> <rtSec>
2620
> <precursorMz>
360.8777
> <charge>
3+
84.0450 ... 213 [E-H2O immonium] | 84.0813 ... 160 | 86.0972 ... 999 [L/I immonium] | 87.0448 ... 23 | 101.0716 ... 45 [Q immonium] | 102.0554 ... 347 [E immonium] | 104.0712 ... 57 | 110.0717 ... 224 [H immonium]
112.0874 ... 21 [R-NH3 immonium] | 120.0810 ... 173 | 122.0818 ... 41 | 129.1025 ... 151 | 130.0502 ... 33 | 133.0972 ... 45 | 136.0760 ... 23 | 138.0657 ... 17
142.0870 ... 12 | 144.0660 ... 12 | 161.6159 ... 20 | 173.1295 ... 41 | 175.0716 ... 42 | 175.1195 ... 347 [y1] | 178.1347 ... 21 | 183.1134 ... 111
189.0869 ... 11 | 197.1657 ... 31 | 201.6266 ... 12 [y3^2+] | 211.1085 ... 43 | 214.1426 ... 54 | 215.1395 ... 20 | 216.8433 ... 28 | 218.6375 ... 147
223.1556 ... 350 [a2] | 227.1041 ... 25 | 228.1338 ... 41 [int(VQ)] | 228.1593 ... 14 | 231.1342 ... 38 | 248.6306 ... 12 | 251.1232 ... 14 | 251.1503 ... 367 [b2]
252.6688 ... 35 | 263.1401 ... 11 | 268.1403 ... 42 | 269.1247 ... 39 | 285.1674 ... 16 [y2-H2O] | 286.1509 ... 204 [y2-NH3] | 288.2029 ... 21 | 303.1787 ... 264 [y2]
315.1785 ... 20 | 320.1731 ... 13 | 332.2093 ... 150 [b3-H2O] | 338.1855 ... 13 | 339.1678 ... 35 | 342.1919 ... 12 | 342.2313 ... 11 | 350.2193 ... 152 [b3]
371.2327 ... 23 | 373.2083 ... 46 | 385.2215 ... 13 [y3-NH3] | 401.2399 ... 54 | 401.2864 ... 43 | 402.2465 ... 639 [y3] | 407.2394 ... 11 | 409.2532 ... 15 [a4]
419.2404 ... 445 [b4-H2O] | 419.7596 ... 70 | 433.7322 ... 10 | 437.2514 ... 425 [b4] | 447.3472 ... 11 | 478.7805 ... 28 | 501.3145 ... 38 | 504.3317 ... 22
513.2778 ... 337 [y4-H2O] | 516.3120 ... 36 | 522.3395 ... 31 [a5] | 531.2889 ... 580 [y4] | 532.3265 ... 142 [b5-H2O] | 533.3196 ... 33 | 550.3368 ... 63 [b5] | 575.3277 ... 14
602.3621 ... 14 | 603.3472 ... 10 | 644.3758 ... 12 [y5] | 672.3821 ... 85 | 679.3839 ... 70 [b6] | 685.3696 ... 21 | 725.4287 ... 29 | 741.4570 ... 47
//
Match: HIVSIEVQR
How sure: almost certain
Modifications: none
Molecular formula: C47H81N15O14
Error: +2.3 ppm
Bond coverage: 7 of 8
Protein match: N-alpha-acetyltransferase 38, NatC auxiliary subunit (NAA38, Q9BRA0)
Protein positions: 108-116
Taxon: Homo sapiens
Neutral mass: 1079.611 Da
Order taken from the database: H1-I2

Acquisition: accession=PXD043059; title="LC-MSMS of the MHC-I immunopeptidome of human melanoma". Taxonomy: Homo sapiens. Note that the peptides were measured with no protease digestion. Instrument = orbitrap.